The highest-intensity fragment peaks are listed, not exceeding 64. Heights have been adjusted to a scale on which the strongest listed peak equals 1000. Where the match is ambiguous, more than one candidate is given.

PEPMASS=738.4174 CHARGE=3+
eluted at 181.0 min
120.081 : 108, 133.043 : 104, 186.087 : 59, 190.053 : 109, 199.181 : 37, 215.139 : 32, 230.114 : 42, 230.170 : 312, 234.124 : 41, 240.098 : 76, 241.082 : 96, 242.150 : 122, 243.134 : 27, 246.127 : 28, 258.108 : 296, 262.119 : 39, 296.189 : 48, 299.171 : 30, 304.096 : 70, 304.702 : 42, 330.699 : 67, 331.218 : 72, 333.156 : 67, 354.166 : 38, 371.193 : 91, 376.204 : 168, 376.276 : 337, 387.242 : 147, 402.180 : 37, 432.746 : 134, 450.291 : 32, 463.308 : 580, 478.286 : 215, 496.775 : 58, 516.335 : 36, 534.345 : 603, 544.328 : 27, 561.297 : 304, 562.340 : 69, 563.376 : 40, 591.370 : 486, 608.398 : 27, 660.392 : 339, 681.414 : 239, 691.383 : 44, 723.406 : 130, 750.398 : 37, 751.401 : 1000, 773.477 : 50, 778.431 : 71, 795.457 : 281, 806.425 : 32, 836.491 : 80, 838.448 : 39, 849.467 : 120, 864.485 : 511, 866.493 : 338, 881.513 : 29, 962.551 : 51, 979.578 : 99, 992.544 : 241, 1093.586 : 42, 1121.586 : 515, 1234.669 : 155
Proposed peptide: [+229.1629]-TFLC[+57.0215]IQELIANFASK[+229.1629], 99%
Mass error: -1.3 ppm
Matched intensity: 79%
Backbone bonds with an ion: 14 of 14
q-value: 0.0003
From protein: Protein DOP1B (DOP1B, Q9Y3R5)
Taxon: Homo sapiens
Ion assignments: 376.276: y1 | 463.308: y2 | 534.345: y3 | 681.414: y4 | 795.457: y5 | 866.493: y6 | 979.578: y7 | 331.218: b1 | 478.286: b2 | 591.370: b3 | 751.401: b4 | 864.485: b5 | 992.544: b6 | 1121.586: b7 | 1234.669: b8 | 516.335: y3-H2O | 778.431: y5-NH3 | 849.467: y6-NH3 | 962.551: y7-NH3 | 450.291: a2 | 563.376: a3 | 723.406: a4 | 836.491: a5 | 1093.586: a7 | 186.087: AN internal | 215.139: EL-CO internal | 230.114: QE-CO internal | 234.124: NF-CO internal | 240.098: QE-H2O internal | 242.150: IQ internal | 243.134: EL internal | 258.108: QE internal | 262.119: NF internal | 299.171: IAN internal | 333.156: ANF internal | 371.193: IQE internal | 402.180: C[+57.0215]IQ internal | 120.081: immonium F | 133.043: immonium C(cam) | 230.170: intact tag

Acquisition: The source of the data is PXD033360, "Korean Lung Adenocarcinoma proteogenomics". The specimen is from Homo sapiens. Recorded for this sample: material: lung tissue; clinical group: never-smoker lung adenocarcinoma without EGFR or ALK alteration; extract: tryptic peptides, high-pH reversed-phase fraction, global proteome; fraction: 11. Protein cleavage by trypsin. Instrument: Q Exactive; fragmentation: HCD.